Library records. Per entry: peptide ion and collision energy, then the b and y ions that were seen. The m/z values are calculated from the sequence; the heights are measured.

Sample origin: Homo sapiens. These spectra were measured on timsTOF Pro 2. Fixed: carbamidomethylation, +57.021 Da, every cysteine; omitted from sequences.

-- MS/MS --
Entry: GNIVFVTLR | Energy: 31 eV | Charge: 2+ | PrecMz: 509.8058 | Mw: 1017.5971
mz	Abund (%)	Annotation
847.540	13	y7
734.456	62	y6
635.388	100	y5
531.293	9	b5
488.319	21	y4
389.251	17	y3
384.224	13	b4
285.156	7	b3

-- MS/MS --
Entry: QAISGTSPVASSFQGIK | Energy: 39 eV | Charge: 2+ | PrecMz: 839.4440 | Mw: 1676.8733
mz	Abund (%)	Annotation
1365.701	56	y14
1278.669	57	y13
1221.647	21	y12
1120.600	32	y11
1033.568	43	y10
936.515	40	y9
841.441	32	b9
837.446	53	y8
766.409	35	y7
742.373	47	b8
679.377	28	y6
645.320	57	b7
592.345	35	y5
558.288	48	b6
457.241	35	b5
445.277	61	y4
317.218	57	y3
313.187	100	b3
260.197	62	y2

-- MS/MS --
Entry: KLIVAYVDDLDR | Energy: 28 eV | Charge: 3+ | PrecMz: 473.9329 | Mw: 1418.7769
mz	Abund (%)	Annotation
787.508	35	b7
732.352	50	y6
688.439	68	b6
633.284	50	y5
525.376	59	b5
518.257	100	y4
454.339	63	b4
403.230	100	y3
290.146	63	y2

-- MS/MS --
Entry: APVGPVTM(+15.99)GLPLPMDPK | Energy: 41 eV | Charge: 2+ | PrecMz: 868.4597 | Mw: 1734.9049
mz	Abund (%)	Annotation
1215.611	37	y11
1149.634	43	b12
967.528	100	y9
939.497	79	b10
826.413	70	b9
797.423	78	y7
700.370	81	y6
622.356	68	b7
587.286	99	y5
244.166	35	y2

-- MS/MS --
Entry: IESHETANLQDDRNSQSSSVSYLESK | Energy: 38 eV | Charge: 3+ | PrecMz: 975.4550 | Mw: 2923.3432
mz	Abund (%)	Annotation
1165.049	100	y21^2
999.499	41	y9
726.367	71	y6
596.267	76	b5
543.769	5	y10^2
476.271	52	y4

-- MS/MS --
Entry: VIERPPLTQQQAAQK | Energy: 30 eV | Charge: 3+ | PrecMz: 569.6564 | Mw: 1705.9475
mz	Abund (%)	Annotation
906.541	62	b8
902.469	30	y8
805.493	51	b7
804.447	45	y14^2
801.421	66	y7
747.905	64	y13^2
681.380	83	b12^2
673.363	46	y6
645.862	90	b11^2
605.333	91	y11^2
545.304	56	y5
498.303	100	b4
453.774	77	b8^2
346.208	76	y3

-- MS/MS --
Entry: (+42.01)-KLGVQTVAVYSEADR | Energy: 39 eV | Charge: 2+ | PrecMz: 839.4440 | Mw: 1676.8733
mz	Abund (%)	Annotation
1394.691	48	y13
1337.670	50	y12
1238.601	35	y11
1110.543	48	y10
1009.495	26	y9
938.567	56	b9
910.427	75	y8
839.499	52	b8
839.389	49	y7
768.461	65	b7
740.321	67	y6
669.393	45	b6
577.258	50	y5
568.345	62	b5
490.226	63	y4
440.287	53	b4
341.218	100	b3
284.197	69	b2

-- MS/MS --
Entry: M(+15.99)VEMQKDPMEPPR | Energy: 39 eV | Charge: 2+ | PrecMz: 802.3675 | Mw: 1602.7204
mz	Abund (%)	Annotation
1106.468	80	b9
1097.541	50	y9
969.482	100	y8
878.375	59	b7
841.387	54	y7
726.360	86	y6
635.253	79	b5
369.224	51	y3

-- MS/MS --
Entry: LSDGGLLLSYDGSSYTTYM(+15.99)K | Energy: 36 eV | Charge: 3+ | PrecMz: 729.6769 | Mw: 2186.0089
mz	Abund (%)	Annotation
1331.546	14	y11
1191.589	20	b12
1168.483	45	y10
1053.456	14	y9
1019.541	45	b10
996.434	24	y8
909.402	41	y7
856.477	39	b9
822.877	56	y14^2
822.370	41	y6
769.445	51	b8
766.335	9	y13^2
709.793	35	y12^2
659.307	52	y5
656.361	63	b7
558.259	37	y4
543.277	100	b6
457.212	50	y3
430.193	37	b5
373.172	51	b4
294.148	53	y2